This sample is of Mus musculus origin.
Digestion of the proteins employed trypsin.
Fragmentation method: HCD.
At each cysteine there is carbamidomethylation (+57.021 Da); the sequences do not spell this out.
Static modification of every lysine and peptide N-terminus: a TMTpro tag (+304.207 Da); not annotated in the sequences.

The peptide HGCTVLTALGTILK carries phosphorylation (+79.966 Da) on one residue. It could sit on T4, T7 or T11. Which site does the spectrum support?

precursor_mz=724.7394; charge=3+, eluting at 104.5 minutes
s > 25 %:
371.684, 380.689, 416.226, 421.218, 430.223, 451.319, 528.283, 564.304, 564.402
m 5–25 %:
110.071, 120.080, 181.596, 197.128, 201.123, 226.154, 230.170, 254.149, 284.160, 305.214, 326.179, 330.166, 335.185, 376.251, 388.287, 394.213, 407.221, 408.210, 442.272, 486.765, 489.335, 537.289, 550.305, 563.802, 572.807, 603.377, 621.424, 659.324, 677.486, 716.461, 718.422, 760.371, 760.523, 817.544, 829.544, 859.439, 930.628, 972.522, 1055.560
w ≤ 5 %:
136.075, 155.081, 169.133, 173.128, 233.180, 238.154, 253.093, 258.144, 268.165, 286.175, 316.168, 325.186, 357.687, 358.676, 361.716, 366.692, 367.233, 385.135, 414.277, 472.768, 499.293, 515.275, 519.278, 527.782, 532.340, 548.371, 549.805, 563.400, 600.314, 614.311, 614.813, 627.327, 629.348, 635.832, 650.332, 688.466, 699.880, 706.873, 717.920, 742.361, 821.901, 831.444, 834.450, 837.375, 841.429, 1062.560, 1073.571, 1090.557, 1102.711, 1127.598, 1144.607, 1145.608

It sits on T11: HGCTVLTALGT[Phospho]ILK. Compatible with b_7(2+) at 537.289, b_8(2+) at 572.807 and b_7 at 1073.571: T11. Not compatible: T7. The observation of b_4(2+) at 380.689, b_5(2+) at 430.223 and b_6(2+) at 486.765 is consistent with T11 and inconsistent with T4.

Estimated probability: 99%
Annotation: {"imm(H)": 110.071, "int TV-CO": 173.128, "int TV": 201.123, "int LTA-H2O": 268.165, "int LTA": 286.175, "cleaved tag": 305.214, "b_3(2+)": 330.166, "b_4-H2O(2+)": 371.684, "b_4(2+)": 380.689, "a_1": 414.277, "b_5-H2O(2+)": 421.218, "b_5(2+)": 430.223, "b_1": 442.272, "y_1": 451.319, "b_6(2+)": 486.765, "b_2": 499.293, "b_7-H2O(2+)": 528.283, "b_7(2+)": 537.289, "b_8-H2O(2+)": 563.802, "b_8-H2O(2+) M+1": 564.304, "y_2": 564.402, "b_8(2+)": 572.807, "b_9(2+)": 629.348, "b_3": 659.324, "y_3": 677.486, "b_4-H2O": 742.361, "b_4": 760.371, "y_4-H3PO4": 760.523, "y_5-H3PO4": 817.544, "a_5": 831.444, "b_5-H2O": 841.429, "b_5": 859.439, "y_6-H3PO4": 930.628, "b_6": 972.522, "b_7-H2O": 1055.560, "b_7": 1073.571, "y_8-H3PO4": 1102.711, "b_8": 1144.607, "b_8 M+1": 1145.608}